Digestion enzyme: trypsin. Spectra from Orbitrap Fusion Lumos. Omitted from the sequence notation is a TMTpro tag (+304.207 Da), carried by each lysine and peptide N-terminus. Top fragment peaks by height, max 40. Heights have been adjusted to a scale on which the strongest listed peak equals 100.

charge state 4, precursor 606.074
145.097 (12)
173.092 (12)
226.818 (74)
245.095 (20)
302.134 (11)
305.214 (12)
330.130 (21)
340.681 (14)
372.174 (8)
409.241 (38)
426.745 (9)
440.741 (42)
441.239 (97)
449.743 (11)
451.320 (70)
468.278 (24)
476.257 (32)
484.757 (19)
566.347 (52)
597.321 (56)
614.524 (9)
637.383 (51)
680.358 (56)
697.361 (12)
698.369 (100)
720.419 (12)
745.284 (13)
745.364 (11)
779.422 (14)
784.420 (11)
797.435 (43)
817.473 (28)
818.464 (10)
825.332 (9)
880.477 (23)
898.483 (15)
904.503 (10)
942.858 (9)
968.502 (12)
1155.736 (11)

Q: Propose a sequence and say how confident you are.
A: YETVTAEELLSPM(+15.99)ADK 99%

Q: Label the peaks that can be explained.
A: int(TA-28) 145.097, int(TA) 173.092, int(PM(+15.99)) 245.095, int(TAE) 302.134, tag ion 305.214, int(AEE) 330.130, int(EEL) 372.174, y5-64^2+ 409.241, y5^2+ 441.239, y1 451.320, b1 468.278, y6^2+ 484.757, y2 566.347, b2 597.321, y3 637.383, b3-18 680.358, b3 698.369, y4-64 720.419, b4-18 779.422, y4 784.420, b4 797.435, y5-64 817.473, b5-18 880.477, b5 898.483, y6-64 904.503, y6 968.502

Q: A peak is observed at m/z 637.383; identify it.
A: The annotation at m/z 637.383 is y3, which stands for the last 3 residues (ADK), charge 1+.

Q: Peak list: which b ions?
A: b1, b2, b3, b4 and b5.